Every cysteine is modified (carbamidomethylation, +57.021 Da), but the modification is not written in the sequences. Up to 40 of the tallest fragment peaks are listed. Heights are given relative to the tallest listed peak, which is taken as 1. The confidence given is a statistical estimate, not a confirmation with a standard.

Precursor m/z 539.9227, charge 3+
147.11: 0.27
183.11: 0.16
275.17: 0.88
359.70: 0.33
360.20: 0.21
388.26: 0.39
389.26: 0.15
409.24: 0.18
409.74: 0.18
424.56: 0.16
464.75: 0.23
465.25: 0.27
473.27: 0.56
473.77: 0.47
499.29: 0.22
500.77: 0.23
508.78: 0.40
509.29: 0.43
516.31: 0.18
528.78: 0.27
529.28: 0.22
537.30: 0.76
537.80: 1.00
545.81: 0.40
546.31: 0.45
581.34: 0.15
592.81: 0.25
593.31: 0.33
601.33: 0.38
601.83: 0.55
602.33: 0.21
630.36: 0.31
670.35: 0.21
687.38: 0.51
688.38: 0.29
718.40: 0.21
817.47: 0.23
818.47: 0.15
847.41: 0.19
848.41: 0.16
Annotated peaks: y1 at 147.11, y5 at 601.33, y7 at 817.47, y7^2 at 409.24, y8^2 at 473.27, y9^2 at 537.80, b7^2 at 465.25, b8^2 at 508.78, b11-H3PO4^2 at 630.36, b11-H2O^2 or y6-H2O at 670.35, y7+i at 818.47
Possible peptides: {"N(deam)S(ph)NFKQESDIILK picked at isotope +1": 0.40, "NS(ph)N(deam)FKQESDIILK picked at isotope +1": 0.25, "N(deam)S(ph)NFKQ(deam)ESDIILK": 0.10, "NS(ph)N(deam)FKQ(deam)ESDIILK": 0.05}
Observed mass: 1616.746 Da (M+1 peak)

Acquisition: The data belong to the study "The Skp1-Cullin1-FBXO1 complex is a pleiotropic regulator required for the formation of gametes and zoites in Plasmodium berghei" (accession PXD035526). The sample was prepared from Plasmodium berghei anka. The sample: strain: ANKA; extract: anti-HA co-immunoprecipitation. Fragments were measured at unit resolution, so match them within 0.5 m/z.